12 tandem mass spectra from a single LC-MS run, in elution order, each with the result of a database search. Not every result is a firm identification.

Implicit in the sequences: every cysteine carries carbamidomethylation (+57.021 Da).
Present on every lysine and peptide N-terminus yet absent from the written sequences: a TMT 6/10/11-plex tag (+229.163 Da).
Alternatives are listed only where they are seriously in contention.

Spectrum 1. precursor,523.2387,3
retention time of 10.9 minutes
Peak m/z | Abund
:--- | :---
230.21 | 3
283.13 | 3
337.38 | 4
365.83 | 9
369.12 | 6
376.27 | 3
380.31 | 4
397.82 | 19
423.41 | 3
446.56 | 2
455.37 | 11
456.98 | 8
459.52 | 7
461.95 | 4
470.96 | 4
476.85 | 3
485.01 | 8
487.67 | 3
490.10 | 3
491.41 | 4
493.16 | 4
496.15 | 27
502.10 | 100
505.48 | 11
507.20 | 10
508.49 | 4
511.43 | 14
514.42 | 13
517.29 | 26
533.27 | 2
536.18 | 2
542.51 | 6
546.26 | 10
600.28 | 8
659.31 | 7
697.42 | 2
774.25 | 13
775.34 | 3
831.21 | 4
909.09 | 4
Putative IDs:
- DSNIN[Deamidated]GHDYM[Oxidation]R 0.99
Backbone bonds with an ion: 6 of 10
From protein: Kinase D-interacting substrate of 220 kDa (KIDINS220, Q9ULH0)
Protein positions: 825-835
Precursor neutral mass: 1566.694 Da
Annotated peaks: 517.29 [parent-H2O+++] | 397.82 [y6++] | 511.43 [y8++] | 774.25 [b5] | 455.37 [y7++] | 546.26 [b3] | 485.01 [y3 or b7++] | 600.28 [y4] | 659.31 [b4] | 369.12 [y5++] | 831.21 [b6] | 775.34 [b5 iso1] | 697.42 [b10++]

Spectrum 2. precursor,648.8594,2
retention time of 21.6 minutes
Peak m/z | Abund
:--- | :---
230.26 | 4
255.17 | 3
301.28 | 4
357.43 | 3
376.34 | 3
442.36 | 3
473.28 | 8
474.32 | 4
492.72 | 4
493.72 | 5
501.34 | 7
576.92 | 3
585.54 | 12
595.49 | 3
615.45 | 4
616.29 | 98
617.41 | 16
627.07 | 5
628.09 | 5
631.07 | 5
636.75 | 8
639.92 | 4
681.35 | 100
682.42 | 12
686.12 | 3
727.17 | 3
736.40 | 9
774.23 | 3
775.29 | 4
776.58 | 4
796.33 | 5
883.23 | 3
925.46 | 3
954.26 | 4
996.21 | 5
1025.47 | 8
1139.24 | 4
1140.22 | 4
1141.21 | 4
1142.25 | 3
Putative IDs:
- AAEDPVAAAPR 0.99
Backbone bonds with an ion: 7 of 10
From protein: Alpha-L-iduronidase (IDUA, P35475)
Protein positions: 506-516
Precursor neutral mass: 1295.704 Da
Annotated peaks: 681.35 [y7] | 616.29 [b4] | 617.41 [b4 iso1] | 682.42 [y7 iso1] | 1025.47 [b9] | 473.28 [a3] | 501.34 [b3] | 796.33 [y8] | 639.92 [parent-H2O++] | 301.28 [b1] | 954.26 [b8] | 255.17 [y2-NH3] | 883.23 [b7] | 925.46 [y9]

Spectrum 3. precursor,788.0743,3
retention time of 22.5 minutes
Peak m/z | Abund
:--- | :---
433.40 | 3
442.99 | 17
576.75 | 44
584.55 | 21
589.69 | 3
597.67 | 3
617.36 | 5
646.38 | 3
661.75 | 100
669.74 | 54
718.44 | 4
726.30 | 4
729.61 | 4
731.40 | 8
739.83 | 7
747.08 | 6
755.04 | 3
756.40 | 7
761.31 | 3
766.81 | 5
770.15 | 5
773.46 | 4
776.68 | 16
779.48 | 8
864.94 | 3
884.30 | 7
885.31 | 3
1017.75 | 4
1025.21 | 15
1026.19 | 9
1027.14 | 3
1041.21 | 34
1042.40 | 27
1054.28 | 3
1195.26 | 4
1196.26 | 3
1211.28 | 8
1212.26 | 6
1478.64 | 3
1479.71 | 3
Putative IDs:
- VGP[Oxidation]P[Oxidation]GSNGNP[Oxidation]GPP[Oxidation]GPP[Oxidation]GPSGK 0.45
- VGPP[Oxidation]GSNGNP[Oxidation]GP[Oxidation]P[Oxidation]GPP[Oxidation]GPSGK 0.10
Precursor neutral mass: 2361.201 Da
Annotated peaks, assuming the first: 661.75 [y12++] | 576.75 [y10++] | 1041.21 [b9] | 1042.40 [b9 iso1] | 442.99 [y7++] | 1211.28 [b11] | 779.48 [b15-H2O++] | 739.83 [b14++] | 884.30 [y7] | 756.40 [b6] | 747.08 [y14++] | 1212.26 [b11 iso1] | 617.36 [y4] | 718.44 [y13++] | 1478.64 [b14] | 885.31 [y7 iso1] | 1479.71 [b14 iso1] | 1054.28 [y9]

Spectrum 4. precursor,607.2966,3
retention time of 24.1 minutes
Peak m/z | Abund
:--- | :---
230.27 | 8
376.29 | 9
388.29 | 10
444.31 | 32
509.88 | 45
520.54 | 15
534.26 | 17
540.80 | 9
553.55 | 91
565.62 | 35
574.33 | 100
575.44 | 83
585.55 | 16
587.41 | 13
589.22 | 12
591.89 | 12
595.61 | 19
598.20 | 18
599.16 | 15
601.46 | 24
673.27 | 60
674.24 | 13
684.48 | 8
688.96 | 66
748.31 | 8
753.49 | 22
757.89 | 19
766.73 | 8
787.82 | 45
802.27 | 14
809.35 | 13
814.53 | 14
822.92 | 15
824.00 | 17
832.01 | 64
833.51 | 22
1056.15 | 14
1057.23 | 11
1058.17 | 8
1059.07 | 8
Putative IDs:
- VDNDENEHQLSLR plus a sodium ion in place of a proton (+21.982 Da), site not determined 0.90
From protein: Nucleophosmin (NPM1, P06748)
Protein positions: 33-45
Precursor neutral mass: 1818.868 Da
Annotated peaks: 574.33 [y9++] | 688.96 [y11++] | 673.27 [b4] | 509.88 [y8++] | 444.31 [b2] | 601.46 [parent-H2O+++] | 753.49 [y6] | 757.89 [b11-H2O++] | 534.26 [b7++] | 802.27 [b5] | 814.53 [b12-H2O++] | 674.24 [b4 iso1] | 766.73 [b11++]

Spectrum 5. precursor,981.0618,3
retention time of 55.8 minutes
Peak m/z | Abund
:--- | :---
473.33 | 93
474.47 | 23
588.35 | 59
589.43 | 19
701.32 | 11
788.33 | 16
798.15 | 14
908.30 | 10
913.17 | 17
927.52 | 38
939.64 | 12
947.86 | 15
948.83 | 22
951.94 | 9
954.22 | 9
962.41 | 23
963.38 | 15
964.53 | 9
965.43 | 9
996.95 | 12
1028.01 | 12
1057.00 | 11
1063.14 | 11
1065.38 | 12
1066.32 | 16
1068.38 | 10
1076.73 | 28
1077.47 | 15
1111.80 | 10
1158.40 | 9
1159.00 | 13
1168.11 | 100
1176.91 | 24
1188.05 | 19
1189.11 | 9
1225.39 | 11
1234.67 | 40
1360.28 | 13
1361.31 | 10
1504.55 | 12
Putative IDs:
- CNM[Oxidation]FDDCGDGSDEEDCSIDPK isolated at M+1 0.99
Backbone bonds with an ion: 10 of 20
From protein: Prolow-density lipoprotein receptor-related protein 1 (LRP1, Q07954)
Protein positions: 3761-3781
Precursor neutral mass: 2940.164 Da (M+1 peak)
Annotated peaks: 1168.11 [b18-H2O++] | 473.33 [y2] | 588.35 [y3] | 1234.67 [b19++] | 1076.73 [b16++] | 1176.91 [b18++] | 474.47 [y2 iso1] | 589.43 [y3 iso1] | 913.17 [b5] | 788.33 [y5] | 947.86 [y15-H2O++] | 798.15 [b4] | 1360.28 [b9] | 1504.55 [b11] | 996.95 [b15++] | 939.64 [b14++] | 701.32 [y4] | 1225.39 [b19-H2O++] | 1361.31 [b9 iso1]

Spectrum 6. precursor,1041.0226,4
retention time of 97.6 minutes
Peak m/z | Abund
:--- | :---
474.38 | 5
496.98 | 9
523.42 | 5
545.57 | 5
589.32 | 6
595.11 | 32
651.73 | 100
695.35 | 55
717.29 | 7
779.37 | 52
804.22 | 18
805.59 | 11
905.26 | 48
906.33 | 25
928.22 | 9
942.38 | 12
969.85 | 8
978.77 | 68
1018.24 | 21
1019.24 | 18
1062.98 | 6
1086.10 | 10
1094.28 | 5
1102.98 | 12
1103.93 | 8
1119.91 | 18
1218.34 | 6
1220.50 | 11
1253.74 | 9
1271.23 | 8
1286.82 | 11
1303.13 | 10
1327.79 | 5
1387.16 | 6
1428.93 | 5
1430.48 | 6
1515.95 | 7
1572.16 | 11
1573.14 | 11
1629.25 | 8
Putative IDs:
- RPSFSSTPVISPAPN[Deamidated]STPANSNTNSNSSLITSQDAVER 0.15
- RPSFSSTPVISPAPNSTPANSNTNSNSSLITSQDAVER isolated at M+1 0.10
- R[Deamidated]PSFSSTPVISPAPNSTPANSNTNSNSSLITSQDAVER 0.05
Precursor neutral mass: 4160.061 Da
Annotated peaks, assuming the first: 651.73 [b10++] | 978.77 [b17++] | 695.35 [b11++] | 779.37 [b13++] | 905.26 [y8] | 595.11 [b9++] | 906.33 [y8 iso1] | 1018.24 [y9] | 804.22 [y7 or b5] | 1119.91 [b20++] | 1102.98 [y21++] | 1220.50 [b22++] | 1572.16 [b29++] | 1303.13 [y25++] | 928.22 [b16++] | 496.98 [b7++] | 969.85 [b17-H2O++] | 1271.23 [b23++] | 1629.25 [b30++] | 1515.95 [b28++] | 1430.48 [y28++] | 589.32 [y5] | 1062.98 [b19++] | 1218.34 [y11] | 1387.16 [y27++] | 1428.93 [b26++]

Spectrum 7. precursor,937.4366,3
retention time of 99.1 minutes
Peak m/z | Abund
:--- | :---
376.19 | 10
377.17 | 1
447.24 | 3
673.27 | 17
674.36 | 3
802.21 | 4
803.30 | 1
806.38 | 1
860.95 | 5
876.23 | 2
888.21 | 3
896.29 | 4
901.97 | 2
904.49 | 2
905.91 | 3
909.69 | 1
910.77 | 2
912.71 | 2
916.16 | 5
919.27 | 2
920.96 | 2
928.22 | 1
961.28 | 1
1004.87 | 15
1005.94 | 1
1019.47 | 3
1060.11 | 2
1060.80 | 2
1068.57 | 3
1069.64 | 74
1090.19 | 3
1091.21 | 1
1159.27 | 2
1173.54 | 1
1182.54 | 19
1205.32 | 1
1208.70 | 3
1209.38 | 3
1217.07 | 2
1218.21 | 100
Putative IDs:
- LNEGSSAMAN[Deamidated]GMEEKEPEAPEM 0.85
Backbone bonds with an ion: 6 of 21
From protein: Septin-9 (SEPTIN9, Q9UHD8)
Protein positions: 565-586
Precursor neutral mass: 2809.288 Da
Annotated peaks: 1218.21 [b19++] | 1069.64 [b16++] | 1182.54 [b18++] | 673.27 [y6] | 1004.87 [b15++] | 376.19 [y3] | 860.95 [y13++] | 802.21 [y7] | 896.29 [y14++] | 447.24 [y4] | 1019.47 [b8] | 674.36 [y6 iso1] | 377.17 [y3 iso1] | 803.30 [y7 iso1]

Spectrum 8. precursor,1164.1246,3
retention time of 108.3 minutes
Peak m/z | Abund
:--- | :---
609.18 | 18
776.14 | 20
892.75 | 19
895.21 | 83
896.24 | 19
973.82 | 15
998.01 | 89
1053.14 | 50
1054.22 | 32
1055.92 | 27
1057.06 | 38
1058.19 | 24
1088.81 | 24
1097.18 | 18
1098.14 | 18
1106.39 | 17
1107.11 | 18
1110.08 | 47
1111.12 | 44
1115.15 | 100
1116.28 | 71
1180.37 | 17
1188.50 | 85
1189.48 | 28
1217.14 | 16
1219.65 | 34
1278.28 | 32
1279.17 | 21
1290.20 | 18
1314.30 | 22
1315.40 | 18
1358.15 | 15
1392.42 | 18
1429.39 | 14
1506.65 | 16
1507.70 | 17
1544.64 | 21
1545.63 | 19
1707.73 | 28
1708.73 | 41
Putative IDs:
- GGD[Dehydrated]GYDGGYGGFDDYGGYNNYGYGNDGFDDR 0.20
- GGDGYD[Dehydrated]GGYGGFDDYGGYNNYGYGNDGFDDR 0.20
Precursor neutral mass: 3489.352 Da
Annotated peaks, assuming the first: 1115.15 [y10] | 1188.50 [b21++] | 895.21 [y8] | 1116.28 [y10 iso1] | 1053.14 [b9] | 1110.08 [b10] | 1219.65 [y22++] | 1278.28 [y11] | 1054.22 [b9 iso1] | 1088.81 [y19++] | 1314.30 [b12] | 1544.64 [b14] | 1279.17 [y11 iso1] | 776.14 [b6] | 896.24 [y8 iso1] | 1545.63 [b14 iso1] | 892.75 [y16++] | 1107.11 [b20++] | 609.18 [y5] | 1315.40 [b12 iso1] | 1392.42 [y12] | 1097.18 [y10-H2O] | 1217.14 [b22++] | 1358.15 [y25++] | 973.82 [y17++] | 1429.39 [b13]

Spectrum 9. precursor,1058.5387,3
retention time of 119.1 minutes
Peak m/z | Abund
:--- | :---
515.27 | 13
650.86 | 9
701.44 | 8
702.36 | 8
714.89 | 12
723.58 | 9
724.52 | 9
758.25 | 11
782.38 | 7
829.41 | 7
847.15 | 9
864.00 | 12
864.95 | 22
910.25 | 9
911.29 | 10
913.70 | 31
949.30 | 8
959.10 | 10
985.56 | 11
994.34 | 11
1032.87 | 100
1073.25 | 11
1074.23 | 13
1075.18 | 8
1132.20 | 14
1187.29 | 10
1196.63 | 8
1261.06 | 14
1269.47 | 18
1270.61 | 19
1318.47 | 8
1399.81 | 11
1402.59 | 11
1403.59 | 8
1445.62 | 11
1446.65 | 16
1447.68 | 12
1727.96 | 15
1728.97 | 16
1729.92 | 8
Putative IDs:
- AAAAAALSGAGTPPAGGGAGGGGAGGGGSPPGGWAVAR 0.60
- LLDEM[Oxidation]FDSTASQFLAVLEALSDSNRR 0.15
Precursor neutral mass: 3172.594 Da
Annotated peaks, assuming the first: 913.70 [b9] | 1446.65 [b16-H2O] | 1447.68 [b16-H2O iso1] | 959.10 [y25-H2O++] | 911.29 [b22++]

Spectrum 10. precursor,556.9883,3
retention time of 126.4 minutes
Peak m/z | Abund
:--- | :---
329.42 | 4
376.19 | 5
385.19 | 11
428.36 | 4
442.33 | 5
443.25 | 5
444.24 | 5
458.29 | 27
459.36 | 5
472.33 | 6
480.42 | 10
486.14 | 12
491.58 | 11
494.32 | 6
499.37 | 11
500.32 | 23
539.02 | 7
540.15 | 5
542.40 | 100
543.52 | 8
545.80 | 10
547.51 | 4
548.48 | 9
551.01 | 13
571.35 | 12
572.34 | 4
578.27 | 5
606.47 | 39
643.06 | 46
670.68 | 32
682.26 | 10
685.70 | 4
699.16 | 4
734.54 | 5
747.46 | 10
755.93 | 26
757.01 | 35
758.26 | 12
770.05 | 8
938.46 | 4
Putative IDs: unassigned
Precursor neutral mass: 1667.943 Da

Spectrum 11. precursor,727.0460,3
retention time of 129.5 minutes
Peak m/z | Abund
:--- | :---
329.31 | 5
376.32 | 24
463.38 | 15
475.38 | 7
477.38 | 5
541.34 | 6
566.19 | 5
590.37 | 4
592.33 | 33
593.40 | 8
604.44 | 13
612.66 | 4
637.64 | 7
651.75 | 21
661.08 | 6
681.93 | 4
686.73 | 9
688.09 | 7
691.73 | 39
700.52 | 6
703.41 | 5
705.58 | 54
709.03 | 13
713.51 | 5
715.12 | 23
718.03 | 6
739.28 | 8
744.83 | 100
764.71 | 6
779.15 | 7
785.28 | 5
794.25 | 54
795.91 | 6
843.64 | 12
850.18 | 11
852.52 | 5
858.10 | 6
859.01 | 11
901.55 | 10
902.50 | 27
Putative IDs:
- VPDPQM[Oxidation]SMENLVESK isolated at M+1 0.40
- VPDPQMSM[Oxidation]ENLVESK isolated at M+1 0.35
- VPDPQM[Oxidation]SMEN[Deamidated]LVESK 0.05
From protein: Phosphatidylinositol 3-kinase catalytic subunit type 3 (PIK3C3, Q8NEB9)
Protein positions: 255-269
Precursor neutral mass: 2178.116 Da (M+1 peak)
Annotated peaks, assuming the first: 744.83 [b11++] | 794.25 [b12++] | 691.73 [y4] | 592.33 [y3] | 376.32 [y1] | 463.38 [y2] | 901.55 [y6-NH3] | 593.40 [y3 iso1] | 688.09 [b10++] | 541.34 [b3] | 329.31 [b1]

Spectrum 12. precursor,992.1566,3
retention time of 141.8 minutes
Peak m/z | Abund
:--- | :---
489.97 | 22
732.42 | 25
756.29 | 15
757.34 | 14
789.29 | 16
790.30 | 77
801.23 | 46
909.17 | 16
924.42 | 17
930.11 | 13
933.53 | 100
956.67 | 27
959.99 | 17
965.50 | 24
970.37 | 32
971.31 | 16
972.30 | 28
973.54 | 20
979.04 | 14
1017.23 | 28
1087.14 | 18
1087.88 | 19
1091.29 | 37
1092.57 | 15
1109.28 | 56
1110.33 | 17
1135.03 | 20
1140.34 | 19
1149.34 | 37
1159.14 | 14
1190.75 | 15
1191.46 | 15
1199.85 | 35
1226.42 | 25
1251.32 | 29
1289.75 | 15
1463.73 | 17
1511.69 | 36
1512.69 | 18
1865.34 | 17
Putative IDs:
- NHN[Deamidated]SLLSLPQEPYSFSEPAQQAMR 0.45
- N[Deamidated]HNSLLSLPQEPYSFSEPAQQAMR 0.40
From protein: Lysosomal alpha-glucosidase (GAA, P10253)
Protein positions: 673-696
Precursor neutral mass: 2973.448 Da
Annotated peaks, assuming the first: 933.53 [y16++] | 1109.28 [b8] | 801.23 [y7] | 1091.29 [b8-H2O] | 1511.69 [y13] | 970.37 [b15-H2O++] | 1251.32 [y11] | 1017.23 [y9] | 732.42 [b11++] | 1226.42 [b20-H2O++] | 1087.88 [b17++] | 1512.69 [y13 iso1] | 1463.73 [b11] | 924.42 [y16-H2O++] | 1110.33 [b8 iso1] | 909.17 [b6] | 756.29 [y13++] | 930.11 [y8]

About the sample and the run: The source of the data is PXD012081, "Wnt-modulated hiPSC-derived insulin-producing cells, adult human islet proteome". Sample source (organism): Homo sapiens. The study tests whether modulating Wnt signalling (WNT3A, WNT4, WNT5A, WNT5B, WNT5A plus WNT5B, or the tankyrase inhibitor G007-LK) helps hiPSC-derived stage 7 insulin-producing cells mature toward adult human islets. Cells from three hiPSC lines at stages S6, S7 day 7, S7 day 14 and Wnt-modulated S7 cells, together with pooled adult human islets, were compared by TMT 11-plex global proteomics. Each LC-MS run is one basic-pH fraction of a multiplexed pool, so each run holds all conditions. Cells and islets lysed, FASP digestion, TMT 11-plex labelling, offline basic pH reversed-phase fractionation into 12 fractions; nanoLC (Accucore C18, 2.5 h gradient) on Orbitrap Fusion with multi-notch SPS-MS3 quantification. The sample: run type: fraction series; material: hiPSC-derived pancreatic endocrine cells and adult pancreatic islets (mixed in TMT pool); extract: basic pH reversed-phase peptide fraction. Protease used: trypsin. Note that the data were acquired on Orbitrap Fusion with CID fragmentation. Fragment m/z values are accurate only to about 0.5.